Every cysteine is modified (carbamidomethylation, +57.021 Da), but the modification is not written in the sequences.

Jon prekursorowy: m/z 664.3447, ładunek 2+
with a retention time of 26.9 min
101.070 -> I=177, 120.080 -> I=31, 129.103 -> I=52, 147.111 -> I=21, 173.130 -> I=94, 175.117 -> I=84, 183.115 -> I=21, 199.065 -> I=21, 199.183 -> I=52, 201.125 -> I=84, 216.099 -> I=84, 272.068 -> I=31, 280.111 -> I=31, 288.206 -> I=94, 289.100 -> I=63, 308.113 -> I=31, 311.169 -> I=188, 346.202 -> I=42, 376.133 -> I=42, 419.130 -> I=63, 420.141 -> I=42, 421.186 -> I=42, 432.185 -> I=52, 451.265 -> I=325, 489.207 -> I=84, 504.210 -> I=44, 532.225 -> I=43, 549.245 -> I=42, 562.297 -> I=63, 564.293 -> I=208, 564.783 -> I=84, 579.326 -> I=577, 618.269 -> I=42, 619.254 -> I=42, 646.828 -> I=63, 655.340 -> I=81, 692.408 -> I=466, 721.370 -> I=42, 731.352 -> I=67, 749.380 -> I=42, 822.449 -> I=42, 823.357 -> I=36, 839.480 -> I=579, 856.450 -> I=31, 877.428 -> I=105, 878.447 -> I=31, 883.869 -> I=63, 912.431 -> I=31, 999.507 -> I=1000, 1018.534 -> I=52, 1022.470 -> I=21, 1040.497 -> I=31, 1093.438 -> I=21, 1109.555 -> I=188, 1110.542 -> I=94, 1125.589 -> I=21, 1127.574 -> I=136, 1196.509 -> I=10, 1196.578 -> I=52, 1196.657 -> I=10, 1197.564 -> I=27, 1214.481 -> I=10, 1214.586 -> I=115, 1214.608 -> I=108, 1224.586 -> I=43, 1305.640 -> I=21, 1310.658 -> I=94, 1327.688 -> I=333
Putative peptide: LSQCFIQYLR
Estimated confidence: confident
Precursor mass error: -0.4 ppm | Intensity explained: 77% | Backbone bonds with an ion: 9 of 9 | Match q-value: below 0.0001 | Order not fixed by the main ion series: none
Labelled peaks:
- y7, 999.507
- y6, 839.480
- y4, 579.326
- y5, 692.408
- p, 1327.688
- y3, 451.265
- y8²⁺, 564.293
- b3-H2O, 311.169
- imm Q, 101.070
- y8, 1127.574
- y9, 1214.608
- b7, 877.428
- a2, 173.130
- y2, 288.206
- y8-NH3, 1110.542
- y1, 175.117
- SQ internal, 216.099
- b2, 201.125
- b4, 489.207
- p-H2O²⁺, 655.340
- b6-H2O, 731.352
- QC internal, 289.100
- y4-NH3, 562.297
- y9-H2O, 1196.578
- SQC internal, 376.133
- b5-H2O, 618.269
- b5-NH3, 619.254
- y6-NH3, 822.449
- b8, 1040.497
- imm F, 120.080
- y9-NH3, 1197.564
- b2-H2O, 183.115
- b8-H2O, 1022.470

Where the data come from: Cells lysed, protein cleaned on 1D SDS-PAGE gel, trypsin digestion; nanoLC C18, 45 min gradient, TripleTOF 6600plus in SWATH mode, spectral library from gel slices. Protease: trypsin. Run on TripleTOF 6600+.